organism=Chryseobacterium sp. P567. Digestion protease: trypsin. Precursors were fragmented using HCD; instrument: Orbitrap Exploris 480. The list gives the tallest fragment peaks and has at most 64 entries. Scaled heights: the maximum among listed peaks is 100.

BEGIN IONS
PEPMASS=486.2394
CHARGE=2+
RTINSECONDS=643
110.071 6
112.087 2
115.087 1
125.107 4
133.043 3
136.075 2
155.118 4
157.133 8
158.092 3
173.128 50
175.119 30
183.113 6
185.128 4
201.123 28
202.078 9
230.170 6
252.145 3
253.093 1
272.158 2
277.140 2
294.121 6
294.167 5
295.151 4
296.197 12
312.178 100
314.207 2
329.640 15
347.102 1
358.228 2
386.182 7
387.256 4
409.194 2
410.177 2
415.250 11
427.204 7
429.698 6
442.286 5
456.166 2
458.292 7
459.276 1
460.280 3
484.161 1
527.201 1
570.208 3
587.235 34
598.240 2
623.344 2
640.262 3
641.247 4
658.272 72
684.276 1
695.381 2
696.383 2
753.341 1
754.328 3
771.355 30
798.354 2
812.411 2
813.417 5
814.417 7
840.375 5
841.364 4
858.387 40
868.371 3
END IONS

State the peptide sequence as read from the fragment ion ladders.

Charge 2+ and m/z 486.2394 put the neutral mass of the precursor at 970.464 Da.

y ions in order from the C-terminus, measured from water plus a proton (19.018):
y1 175.119: +156.101 = R
y2 312.178: +137.059 = H
y3 427.204: +115.026 = D
y4 587.235: +160.031 = C(+57.02)
y5 658.272: +71.037 = A
y6 771.355: +113.083 = L/I
y7 858.387: +87.032 = S
Last y -> MH+ (whole peptide): 113.08 = L/I

b-ion series, N-terminus onward, starting at 1.007 (a proton):
b2 201.123: +200.116 = possibly L/I + S, or T + V (order not shown)
b3 314.207: +113.084 = L/I

Match: LSLAC[Carbamidomethyl]DHR, calculated mass 970.465 Da. The mass differences alone cannot distinguish L from I.

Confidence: near certain
Fragment matches: [(110.071, "immonium H"), (112.087, "immonium R-NH3"), (133.043, "immonium C(cam)"), (157.133, "int LA-CO"), (158.092, "y1-NH3"), (173.128, "a2"), (175.119, "y1"), (183.113, "b2-H2O"), (185.128, "int LA"), (201.123, "b2"), (253.093, "int DH"), (272.158, "int SLA"), (294.121, "y4 2+"), (294.167, "y2-H2O"), (295.151, "y2-NH3"), (296.197, "b3-H2O"), (312.178, "y2"), (314.207, "b3"), (329.640, "y5 2+"), (347.102, "int AC[Carbamidomethyl]D"), (386.182, "y6 2+"), (409.194, "y3-H2O"), (410.177, "y3-NH3"), (427.204, "y3"), (429.698, "y7 2+"), (484.161, "int AC[Carbamidomethyl]DH"), (570.208, "y4-NH3"), (587.235, "y4"), (640.262, "y5-H2O"), (641.247, "y5-NH3"), (658.272, "y5"), (753.341, "y6-H2O"), (754.328, "y6-NH3"), (771.355, "y6"), (840.375, "y7-H2O"), (841.364, "y7-NH3"), (858.387, "y7")]